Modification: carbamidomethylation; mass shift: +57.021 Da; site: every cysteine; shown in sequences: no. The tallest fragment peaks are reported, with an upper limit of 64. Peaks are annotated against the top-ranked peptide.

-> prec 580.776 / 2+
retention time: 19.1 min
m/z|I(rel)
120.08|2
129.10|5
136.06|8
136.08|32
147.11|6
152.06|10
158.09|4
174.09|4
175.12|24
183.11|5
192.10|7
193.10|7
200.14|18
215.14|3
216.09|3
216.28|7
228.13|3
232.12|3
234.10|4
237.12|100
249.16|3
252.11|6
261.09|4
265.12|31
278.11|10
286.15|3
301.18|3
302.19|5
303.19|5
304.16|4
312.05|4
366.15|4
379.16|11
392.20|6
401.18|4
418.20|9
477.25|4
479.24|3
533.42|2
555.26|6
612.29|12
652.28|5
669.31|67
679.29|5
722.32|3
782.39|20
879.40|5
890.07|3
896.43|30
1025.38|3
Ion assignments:
175.12	y1 +R
304.16	y2 +E
418.20	y3 +N
555.26	y4 +H
612.29	y5 +G
669.31	y6 +G
782.39	y7 +I
896.43	y8 +N
265.12	b2 +TY
379.16	b3 +N
158.09	y1-17
286.15	y2-18
401.18	y3-17
652.28	y6-17
879.40	y8-17
237.12	a2
200.14	NI-28 internal
228.13	NI internal
252.11	HN internal
278.11	YN internal
136.08	imm(Y)
Potential peptides:
1. TYNIGGHNER	99%
Molecular formula: C48H73N17O17 | Matched intensity: 75% | Backbone bonds with an ion: 8 of 9 | Neutral mass: 1159.537 Da

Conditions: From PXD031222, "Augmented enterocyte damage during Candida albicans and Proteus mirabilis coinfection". The study covers Candida albicans and Proteus mirabilis HI4320. enzyme=trypsin. Instrument used: Q Exactive HF.